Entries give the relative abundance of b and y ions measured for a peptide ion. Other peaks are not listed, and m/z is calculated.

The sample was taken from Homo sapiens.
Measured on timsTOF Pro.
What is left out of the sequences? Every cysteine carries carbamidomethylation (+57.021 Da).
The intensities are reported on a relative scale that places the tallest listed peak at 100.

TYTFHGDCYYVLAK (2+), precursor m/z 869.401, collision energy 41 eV
265.118 (100) = b2 | 331.234 (46) = y3 | 366.166 (63) = b3 |
430.302 (59) = y4 | 513.234 (39) = b4 | 593.366 (46) = y5 |
650.293 (43) = b5 | 707.315 (70) = b6 | 756.429 (36) = y6 |
822.342 (38) = b7 | 916.460 (49) = y7 | 982.372 (7) = b8 |
1031.487 (57) = y8 | 1088.508 (35) = y9 | 1145.436 (82) = b9 |
1225.567 (38) = y10 | 1308.499 (52) = b10 | 1372.635 (24) = y11 |
1407.567 (79) = b11 | 1473.683 (39) = y12 | 1520.651 (43) = b12 |
1591.689 (43) = b13

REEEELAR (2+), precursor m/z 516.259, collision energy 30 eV
359.240 (61) = y3 | 544.236 (32) = b4 | 673.279 (66) = b5 |
746.368 (48) = y6 | 786.363 (100) = b6 | 857.400 (91) = b7 |
875.411 (38) = y7

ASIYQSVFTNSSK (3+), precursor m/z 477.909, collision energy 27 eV
435.220 (79) = y4 | 435.222 (79) = y8²⁺ | 435.224 (100) = b4 |
499.251 (61) = y9²⁺

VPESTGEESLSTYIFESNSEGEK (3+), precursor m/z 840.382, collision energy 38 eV
333.177 (67) = y3 | 413.203 (70) = b4 | 462.219 (61) = y4 |
549.251 (100) = y5 | 571.272 (17) = b6 | 651.796 (61) = y11²⁺ |
663.294 (29) = y6 | 750.326 (77) = y7 | 802.378 (58) = y14²⁺ |
829.357 (77) = b8 | 879.369 (66) = y8 | 910.415 (40) = y16²⁺ |
916.389 (50) = b9 | 1003.447 (13) = y18²⁺ | 1026.438 (100) = y9 |
1029.474 (49) = b10 | 1116.505 (26) = b11 | 1139.521 (40) = y10 |
1217.553 (36) = b12 | 1302.585 (45) = y11 | 1380.617 (30) = b13

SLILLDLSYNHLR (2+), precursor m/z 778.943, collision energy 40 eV
288.203 (30) = y2 | 314.207 (64) = b3 | 425.262 (28) = y3 |
427.292 (28) = b4 | 539.305 (41) = y4 | 540.376 (22) = b5 |
655.403 (63) = b6 | 702.368 (54) = y5 | 768.487 (21) = b7 |
789.400 (100) = y6 | 855.519 (17) = b8 | 902.484 (8) = y7 |
1017.511 (53) = y8 | 1018.582 (8) = b9 | 1130.595 (63) = y9 |
1132.625 (10) = b10 | 1243.679 (37) = y10 | 1269.684 (25) = b11 |
1356.763 (22) = y11

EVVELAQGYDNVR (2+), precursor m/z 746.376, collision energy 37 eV
503.257 (58) = y4 | 641.350 (49) = b6 | 666.321 (40) = y5 |
723.342 (100) = y6 | 826.430 (43) = b8 | 851.401 (52) = y7 |
922.438 (51) = y8 | 1035.522 (55) = y9 | 1164.564 (39) = y10

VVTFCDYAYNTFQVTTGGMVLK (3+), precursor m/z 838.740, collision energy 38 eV
300.192 (41) = b3 | 359.265 (31) = y3 | 447.260 (50) = b4 |
453.260 (100) = y9²⁺ | 490.306 (39) = y4 | 517.289 (7) = y10²⁺ |
547.327 (41) = y5 | 604.349 (43) = y6 | 607.291 (66) = b5 |
698.369 (40) = y13²⁺ | 705.396 (52) = y7 | 722.318 (54) = b6 |
806.444 (76) = y8 | 885.381 (49) = b7 | 905.512 (91) = y9 |
956.418 (86) = b8 | 1033.571 (37) = y10 | 1119.482 (50) = b9 |
1180.639 (35) = y11 | 1233.525 (21) = b10 | 1281.687 (51) = y12

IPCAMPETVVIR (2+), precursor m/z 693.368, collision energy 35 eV
371.175 (28) = b3 | 387.271 (47) = y3 | 442.212 (30) = b4 |
573.252 (32) = b5 | 587.388 (38) = y5 | 716.430 (26) = y6 |
813.483 (100) = y7 | 944.523 (4) = y8 | 1015.560 (21) = y9 |
1175.591 (40) = y10

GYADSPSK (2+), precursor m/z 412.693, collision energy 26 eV
234.145 (89) = y2 | 331.198 (96) = y3 | 418.230 (76) = y4 |
533.257 (84) = y5 | 604.294 (100) = y6 | 767.357 (70) = y7